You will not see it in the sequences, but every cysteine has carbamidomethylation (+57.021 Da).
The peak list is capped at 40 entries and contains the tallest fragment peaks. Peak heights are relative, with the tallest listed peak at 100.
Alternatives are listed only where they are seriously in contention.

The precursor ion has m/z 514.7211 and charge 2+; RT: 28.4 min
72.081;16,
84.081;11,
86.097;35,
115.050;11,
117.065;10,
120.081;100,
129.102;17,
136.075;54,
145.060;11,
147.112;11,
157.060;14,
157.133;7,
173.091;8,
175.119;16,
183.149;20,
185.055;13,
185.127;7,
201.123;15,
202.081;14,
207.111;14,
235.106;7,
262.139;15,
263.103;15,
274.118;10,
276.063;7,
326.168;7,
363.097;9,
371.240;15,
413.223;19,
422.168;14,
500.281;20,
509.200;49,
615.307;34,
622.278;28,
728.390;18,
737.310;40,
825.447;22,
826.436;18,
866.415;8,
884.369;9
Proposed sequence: GSFDISCDK (near certain)
Modifications: only the fixed ones
Monoisotopic mass: 1027.4281 Da
Error: -0.4 ppm
Intensity explained: 56%
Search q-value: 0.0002
Taxon: Homo sapiens
Neutral mass: 1027.428 Da
Order not shown by the fragments: G1-S2
Peak annotations: 147.112 (y1); 262.139 (y2); 422.168 (y3); 509.200 (y4); 622.278 (y5); 737.310 (y6); 884.369 (y7); 145.060 (b2); 129.102 (y1-H2O); 274.118 (b3-H2O); 117.065 (a2); 201.123 (int. IS); 207.111 (int. SF-CO); 235.106 (int. SF); 263.103 (int. FD); 276.063 (int. CD); 363.097 (int. SCD); 84.081 (immonium K-NH3); 86.097 (immonium L/I); 120.081 (immonium F)

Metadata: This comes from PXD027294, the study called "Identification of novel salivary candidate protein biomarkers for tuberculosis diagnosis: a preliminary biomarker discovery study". The sample was prepared from Homo sapiens. Protease: trypsin. Acquisition details: instrument Q Exactive, fragmentation HCD.